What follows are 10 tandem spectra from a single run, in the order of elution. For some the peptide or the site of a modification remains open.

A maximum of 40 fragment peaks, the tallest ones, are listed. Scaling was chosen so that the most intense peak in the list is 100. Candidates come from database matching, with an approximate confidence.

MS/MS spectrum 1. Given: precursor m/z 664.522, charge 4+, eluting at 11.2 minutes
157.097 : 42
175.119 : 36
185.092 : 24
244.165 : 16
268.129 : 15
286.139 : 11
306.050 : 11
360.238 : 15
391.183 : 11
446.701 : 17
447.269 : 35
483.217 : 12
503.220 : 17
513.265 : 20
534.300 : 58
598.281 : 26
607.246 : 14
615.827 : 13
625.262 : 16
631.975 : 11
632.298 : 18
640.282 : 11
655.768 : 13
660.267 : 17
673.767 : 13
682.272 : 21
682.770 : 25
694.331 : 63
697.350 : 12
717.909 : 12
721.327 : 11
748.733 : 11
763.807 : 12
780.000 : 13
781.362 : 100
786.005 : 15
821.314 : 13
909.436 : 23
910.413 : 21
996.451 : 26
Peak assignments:
ion	m/z
y1	175.119
y3	360.238
y4	447.269
y5	534.300
y6	694.331
y7	781.362
y7++	391.183
y9	996.451
b2	185.092
b3	286.139
b6	625.262
y8-NH3++	446.701
y12-H2O++	632.298
b3-H2O	268.129
b6-H2O	607.246
b13-H3PO4++	682.272
b15-H2O++	821.314
a2	157.097
prec-NH3++++	660.267
b13-H3PO4++ iso1	682.770
Likeliest peptide: SPTSDHVN[+0.9840]GHC[+57.0215]T[+79.9663]SPTSQSC[+57.0215]SSGKR
Estimated confidence: 65%
Runners-up: SPTSDHVNGHC[+57.0215]TS[+79.9663]PTSQSC[+57.0215]SSGKR picked at isotope +1 [15%]
Organism: Mus musculus

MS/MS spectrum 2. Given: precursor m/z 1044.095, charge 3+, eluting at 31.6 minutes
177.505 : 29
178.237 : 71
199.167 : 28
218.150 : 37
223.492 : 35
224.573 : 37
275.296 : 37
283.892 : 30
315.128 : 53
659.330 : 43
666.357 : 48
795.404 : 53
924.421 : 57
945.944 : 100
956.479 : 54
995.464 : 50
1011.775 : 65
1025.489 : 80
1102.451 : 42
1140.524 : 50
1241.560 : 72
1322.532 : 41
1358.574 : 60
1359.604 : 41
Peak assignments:
ion	m/z
y2	218.150
y5	666.357
y6	795.404
y8	1025.489
y9	1140.524
y10	1241.560
b7	659.330
int. EGQ	315.128
Likeliest peptide: GLM[+15.9949]AGGRPEGQYS[+79.9663]EDEDTDTEEYREAK picked at isotope +1
Estimated confidence: 70%
Runners-up: GLM[+15.9949]AGGRPEGQY[+79.9663]SEDEDTDTEEYREAK picked at isotope +1 [15%]
The site of the modification is ambiguous.
Organism: Mus musculus

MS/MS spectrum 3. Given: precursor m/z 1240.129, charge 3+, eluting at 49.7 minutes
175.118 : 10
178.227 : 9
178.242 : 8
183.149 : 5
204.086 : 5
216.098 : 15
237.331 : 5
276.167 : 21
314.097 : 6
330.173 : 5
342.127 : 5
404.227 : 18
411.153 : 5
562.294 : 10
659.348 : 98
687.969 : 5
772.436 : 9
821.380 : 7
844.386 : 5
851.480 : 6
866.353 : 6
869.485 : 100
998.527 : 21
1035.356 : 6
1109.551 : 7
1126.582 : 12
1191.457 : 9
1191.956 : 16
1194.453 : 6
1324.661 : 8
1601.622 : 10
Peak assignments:
ion	m/z
y1	175.118
y2	276.167
y4	404.227
y6	562.294
y7	659.348
y7++	330.173
y8	772.436
y9	869.485
y10	998.527
y11	1126.582
b2	216.098
y9-H2O	851.480
y11-NH3	1109.551
y13-H3PO4	1324.661
b14-H3PO4	1601.622
Likeliest peptide: SQS[+79.9663]ELDDQHDYDSVAS[+79.9663]DEDT[+79.9663]DQEPLPSAGATR
Estimated confidence: 15%
Runners-up: SQS[+79.9663]ELDDQHDYDS[+79.9663]VAS[+79.9663]DEDTDQEPLPSAGATR [15%]; SQS[+79.9663]ELDDQHDYDS[+79.9663]VASDEDT[+79.9663]DQEPLPSAGATR [10%]; SQSELDDQHDYDS[+79.9663]VAS[+79.9663]DEDT[+79.9663]DQEPLPSAGATR [10%]
The site of the modification is ambiguous.

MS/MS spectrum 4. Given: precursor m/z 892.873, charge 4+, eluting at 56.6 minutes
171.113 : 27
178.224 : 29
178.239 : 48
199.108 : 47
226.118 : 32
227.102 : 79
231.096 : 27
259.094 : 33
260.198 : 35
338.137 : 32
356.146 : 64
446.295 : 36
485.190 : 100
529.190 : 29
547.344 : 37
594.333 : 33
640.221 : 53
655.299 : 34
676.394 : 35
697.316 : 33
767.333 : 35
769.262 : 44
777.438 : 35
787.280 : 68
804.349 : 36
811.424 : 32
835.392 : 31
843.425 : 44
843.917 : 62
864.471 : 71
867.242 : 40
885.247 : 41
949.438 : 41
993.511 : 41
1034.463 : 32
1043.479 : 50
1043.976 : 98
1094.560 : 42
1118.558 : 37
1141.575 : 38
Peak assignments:
ion	m/z
y2	260.198
y4	446.295
y5	547.344
y6	676.394
y7	777.438
y8	864.471
y9	993.511
y10	1094.560
y17++	949.438
y19++	1043.479
b7	885.247
y19-H2O++	1034.463
b7-H3PO4	787.280
b7-H2O	867.242
int. EPE-H2O	338.137
int. EPE	356.146
int. EPEE	485.190
int. PEEEIG	655.299
y19++ iso1	1043.976
Likeliest peptide: ESES[+79.9663]DQEPEEEIGMTSEKNDETESTETSVLK picked at isotope +1
Estimated confidence: 55%
Runners-up: ES[+79.9663]ESDQEPEEEIGMTSEKNDETESTETSVLK picked at isotope +1 [35%]
The site of the modification is ambiguous.
Organism: Mus musculus

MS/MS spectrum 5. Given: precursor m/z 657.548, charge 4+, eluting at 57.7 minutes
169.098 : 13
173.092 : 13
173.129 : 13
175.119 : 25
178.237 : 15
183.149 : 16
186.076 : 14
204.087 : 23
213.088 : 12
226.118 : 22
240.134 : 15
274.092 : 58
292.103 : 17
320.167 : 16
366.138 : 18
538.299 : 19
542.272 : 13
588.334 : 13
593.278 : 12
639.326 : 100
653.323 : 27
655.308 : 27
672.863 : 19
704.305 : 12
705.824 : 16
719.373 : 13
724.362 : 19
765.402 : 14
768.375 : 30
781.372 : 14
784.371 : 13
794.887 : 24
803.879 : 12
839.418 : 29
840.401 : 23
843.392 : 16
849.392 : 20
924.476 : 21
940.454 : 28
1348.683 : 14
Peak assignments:
ion	m/z
y1	175.119
y4	542.272
y5	639.326
y5++	320.167
y6	768.375
y8	940.454
b2-H2O	213.088
b9-H2O	849.392
Likeliest peptide: ETAAAHQASSS[+79.9663]PPIDAATAEPYGFR picked at isotope +2
Estimated confidence: 50%
Runners-up: ET[+79.9663]AAAHQASSSPPIDAATAEPYGFR picked at isotope +2 [15%]; ETAAAHQASS[+79.9663]SPPIDAATAEPYGFR picked at isotope +2 [10%]; ETAAAHQAS[+79.9663]SSPPIDAATAEPYGFR picked at isotope +2 [10%]
The site of the modification is ambiguous.
Organism: Mus musculus

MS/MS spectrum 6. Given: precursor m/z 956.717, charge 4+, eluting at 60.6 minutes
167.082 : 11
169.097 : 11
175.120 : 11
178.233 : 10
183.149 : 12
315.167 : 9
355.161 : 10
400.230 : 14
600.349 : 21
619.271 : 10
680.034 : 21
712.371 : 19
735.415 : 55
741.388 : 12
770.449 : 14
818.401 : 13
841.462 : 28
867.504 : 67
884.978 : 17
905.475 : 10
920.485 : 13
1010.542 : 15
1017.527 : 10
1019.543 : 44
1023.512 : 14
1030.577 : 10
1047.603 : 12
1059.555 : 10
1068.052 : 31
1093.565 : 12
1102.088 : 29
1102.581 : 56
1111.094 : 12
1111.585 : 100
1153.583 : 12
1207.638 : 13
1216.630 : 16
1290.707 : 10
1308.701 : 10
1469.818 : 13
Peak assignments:
ion	m/z
y1	175.120
y3	400.230
y5	600.349
y7	770.449
y8	867.504
y11	1153.583
y21++	1102.088
y21++ iso1	1102.581
Likeliest peptide: GEGVS[+79.9663]QVGPGT[+79.9663]PPAPESPRKPISGVQGNDPGISLPQR picked at isotope +1
Estimated confidence: 35%
Runners-up: GEGVS[+79.9663]QVGPGTPPAPES[+79.9663]PRKPISGVQGNDPGISLPQR picked at isotope +1 [10%]; GEGVSQVGPGT[+79.9663]PPAPES[+79.9663]PRKPISGVQGNDPGISLPQR picked at isotope +1 [5%]
The site of the modification is ambiguous.

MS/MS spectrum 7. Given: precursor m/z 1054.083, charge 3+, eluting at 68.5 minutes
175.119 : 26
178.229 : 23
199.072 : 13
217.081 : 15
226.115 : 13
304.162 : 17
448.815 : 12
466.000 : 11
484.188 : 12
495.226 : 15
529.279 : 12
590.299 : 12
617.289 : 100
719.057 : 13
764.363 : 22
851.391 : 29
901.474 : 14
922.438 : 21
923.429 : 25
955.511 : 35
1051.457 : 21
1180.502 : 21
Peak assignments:
ion	m/z
y1	175.119
y2	304.162
y5	617.289
y6	764.363
y7	851.391
y8	922.438
y9	1051.457
y10	1180.502
b2-H3PO4	199.072
int. SE	217.081
Likeliest peptide: ES[+79.9663]QSVLIADGDGSEVS[+79.9663]DEEEASFPSEER picked at isotope +2
Estimated confidence: 25%
Runners-up: ES[+79.9663]QS[+79.9663]VLIADGDGSEVSDEEEASFPSEER picked at isotope +2 [20%]; ES[+79.9663]QSVLIADGDGS[+79.9663]EVSDEEEASFPSEER picked at isotope +2 [15%]; ESQS[+79.9663]VLIADGDGSEVS[+79.9663]DEEEASFPSEER picked at isotope +2 [15%]
The site of the modification is ambiguous.

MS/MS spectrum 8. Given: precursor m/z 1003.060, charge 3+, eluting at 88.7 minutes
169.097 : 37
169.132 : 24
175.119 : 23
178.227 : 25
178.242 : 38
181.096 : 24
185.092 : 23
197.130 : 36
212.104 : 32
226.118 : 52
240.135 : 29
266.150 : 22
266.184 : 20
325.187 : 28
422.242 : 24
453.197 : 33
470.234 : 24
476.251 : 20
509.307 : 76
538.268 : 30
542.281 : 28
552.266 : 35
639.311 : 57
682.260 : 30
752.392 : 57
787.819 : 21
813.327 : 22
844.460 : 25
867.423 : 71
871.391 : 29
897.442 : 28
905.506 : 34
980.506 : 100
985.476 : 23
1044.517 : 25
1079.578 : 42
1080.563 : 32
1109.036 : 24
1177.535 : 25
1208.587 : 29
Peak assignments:
ion	m/z
y1	175.119
y4	538.268
y5	639.311
y6	752.392
y7	867.423
y8	980.506
y9	1079.578
b2	212.104
Likeliest peptide: NPPPQDYES[+79.9663]DDES[+79.9663]YEVLDLTEYAR picked at isotope +2
Estimated confidence: 30%
Runners-up: NPPPQDYESDDES[+79.9663]Y[+79.9663]EVLDLTEYAR picked at isotope +2 [15%]; NPPPQDY[+79.9663]ESDDES[+79.9663]YEVLDLTEYAR picked at isotope +2 [15%]; NPPPQDY[+79.9663]ESDDESY[+79.9663]EVLDLTEYAR picked at isotope +2 [10%]
The site of the modification is ambiguous.

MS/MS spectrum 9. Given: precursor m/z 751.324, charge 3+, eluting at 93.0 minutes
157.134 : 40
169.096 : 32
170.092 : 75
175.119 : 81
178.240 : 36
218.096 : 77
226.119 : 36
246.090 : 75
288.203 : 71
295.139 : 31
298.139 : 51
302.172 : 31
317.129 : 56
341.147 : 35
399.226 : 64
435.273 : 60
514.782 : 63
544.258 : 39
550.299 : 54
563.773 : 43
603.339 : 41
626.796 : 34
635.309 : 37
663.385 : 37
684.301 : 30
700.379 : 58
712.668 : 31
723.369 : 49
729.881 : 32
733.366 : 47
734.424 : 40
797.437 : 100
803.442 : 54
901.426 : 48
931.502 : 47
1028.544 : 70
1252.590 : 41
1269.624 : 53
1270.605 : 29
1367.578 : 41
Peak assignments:
ion	m/z
y1	175.119
y2	288.203
y3	435.273
y4	550.299
y5	663.385
y6	734.424
y9++	563.773
b2	246.090
b3	317.129
b5	544.258
b9	901.426
y7-H3PO4	803.442
y8-H3PO4	931.502
y9-H3PO4	1028.544
y9-H3PO4++	514.782
y11-H3PO4++	626.796
b13-H3PO4	1252.590
a2	218.096
int. PQ	226.119
Likeliest peptide: NMANLSGVNGS[+79.9663]PQS[+79.9663]ALDFIR picked at isotope +1
Estimated confidence: 75%
Runners-up: NMANLS[+79.9663]GVN[+0.9840]GSPQS[+79.9663]ALDFIR [20%]
Organism: Mus musculus

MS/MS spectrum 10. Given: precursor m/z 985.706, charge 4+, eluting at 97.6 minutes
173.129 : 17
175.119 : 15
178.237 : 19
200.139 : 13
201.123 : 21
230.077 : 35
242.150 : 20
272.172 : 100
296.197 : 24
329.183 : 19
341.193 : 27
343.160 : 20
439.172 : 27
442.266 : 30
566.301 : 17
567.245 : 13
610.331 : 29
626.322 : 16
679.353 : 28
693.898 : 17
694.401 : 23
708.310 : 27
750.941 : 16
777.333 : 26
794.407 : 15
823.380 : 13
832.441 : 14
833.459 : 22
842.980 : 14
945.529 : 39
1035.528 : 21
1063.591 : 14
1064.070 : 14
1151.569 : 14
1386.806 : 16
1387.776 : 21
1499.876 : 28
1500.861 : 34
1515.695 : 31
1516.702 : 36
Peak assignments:
ion	m/z
y1	175.119
y2	272.172
y3	439.172
y6	708.310
b2	201.123
b4	442.266
b12++	693.898
b13	1499.876
y3-H3PO4	341.193
y6-H3PO4	610.331
y7-H3PO4	777.333
y10-H3PO4++	567.245
b3-H2O	296.197
a2	173.129
int. LQ	242.150
int. SLQ	329.183
int. GVDA	343.160
b12++ iso1	694.401
Likeliest peptide: LSLQLPILHHAYLPSIGGVDASC[+57.0215]VS[+79.9663]PC[+57.0215]VS[+79.9663]PTAS[+79.9663]PR
Estimated confidence: 70%
Runners-up: LSLQLPILHHAYLPS[+79.9663]IGGVDASC[+57.0215]VSPC[+57.0215]VS[+79.9663]PTAS[+79.9663]PR [10%]; LSLQLPILHHAYLPSIGGVDAS[+79.9663]C[+57.0215]VSPC[+57.0215]VS[+79.9663]PTAS[+79.9663]PR [10%]
The site of the modification is ambiguous.
Organism: Mus musculus

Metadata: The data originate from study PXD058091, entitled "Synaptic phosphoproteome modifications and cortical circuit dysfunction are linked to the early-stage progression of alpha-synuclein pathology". Sample from Mus musculus. Sample conditions: strain: C57; material: sensorimotor cortex homogenate; treatment: monomeric alpha-synuclein (control); time: 3 months post-injection; extract: phosphopeptide enrichment (PolyMAC). Enzymatic digestion was performed using trypsin. Instrument and fragmentation method: Orbitrap Fusion Lumos, HCD.